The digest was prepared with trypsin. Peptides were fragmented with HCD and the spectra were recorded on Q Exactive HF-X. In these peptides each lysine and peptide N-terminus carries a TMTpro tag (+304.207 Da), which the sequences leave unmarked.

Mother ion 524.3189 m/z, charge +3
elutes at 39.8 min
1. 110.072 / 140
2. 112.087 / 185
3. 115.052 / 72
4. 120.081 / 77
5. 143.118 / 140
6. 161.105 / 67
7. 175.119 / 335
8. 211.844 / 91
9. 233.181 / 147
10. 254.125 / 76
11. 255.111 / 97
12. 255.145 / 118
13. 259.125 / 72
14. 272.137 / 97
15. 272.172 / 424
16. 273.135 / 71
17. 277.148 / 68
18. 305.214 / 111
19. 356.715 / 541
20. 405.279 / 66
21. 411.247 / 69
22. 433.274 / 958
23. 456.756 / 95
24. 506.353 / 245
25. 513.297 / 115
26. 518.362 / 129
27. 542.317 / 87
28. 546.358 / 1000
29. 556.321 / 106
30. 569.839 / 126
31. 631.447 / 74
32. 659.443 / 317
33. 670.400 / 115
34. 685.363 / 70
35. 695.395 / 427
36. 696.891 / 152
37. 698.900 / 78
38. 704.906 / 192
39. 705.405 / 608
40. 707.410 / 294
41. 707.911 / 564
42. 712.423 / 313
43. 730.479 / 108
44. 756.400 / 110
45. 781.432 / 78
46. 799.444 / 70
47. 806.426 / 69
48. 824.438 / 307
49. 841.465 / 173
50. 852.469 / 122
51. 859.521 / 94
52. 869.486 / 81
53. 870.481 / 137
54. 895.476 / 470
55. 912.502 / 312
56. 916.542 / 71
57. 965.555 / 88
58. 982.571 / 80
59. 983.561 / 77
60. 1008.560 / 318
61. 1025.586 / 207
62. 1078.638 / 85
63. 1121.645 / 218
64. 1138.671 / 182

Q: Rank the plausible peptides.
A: QLLAEGINRPR
Certainty: almost certain
Could also be: none in contention

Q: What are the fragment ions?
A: Imm-R-NH3 at 112.087 | y1 at 175.119 | y2-NH3 at 255.145 | y2 at 272.172 | cleaved tag at 305.214 | y6++ at 356.715 | a1 at 405.279 | y3-NH3 at 411.247 | b1 at 433.274 | y8++ at 456.756 | y9++ at 513.297 | a2 at 518.362 | y4 at 542.317 | b2 at 546.358 | y10++ at 569.839 | a3 at 631.447 | b3 at 659.443 | y6-NH3 at 695.395 | y6 at 712.423 | b4 at 730.479 | y7-NH3 at 824.438 | y7 at 841.465 | b5 at 859.521 | y8-NH3 at 895.476 | y8 at 912.502 | b6 at 916.542 | y9-NH3 at 1008.560 | y9 at 1025.586 | y10-NH3 at 1121.645 | y10 at 1138.671

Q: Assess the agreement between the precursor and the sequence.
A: The error is +4.6 ppm, given a calculated m/z of 524.3165.

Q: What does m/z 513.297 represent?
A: The ion y9++ gives the peak at m/z 513.297; it corresponds to the last 9 residues (LAEGINRPR), charge 2+.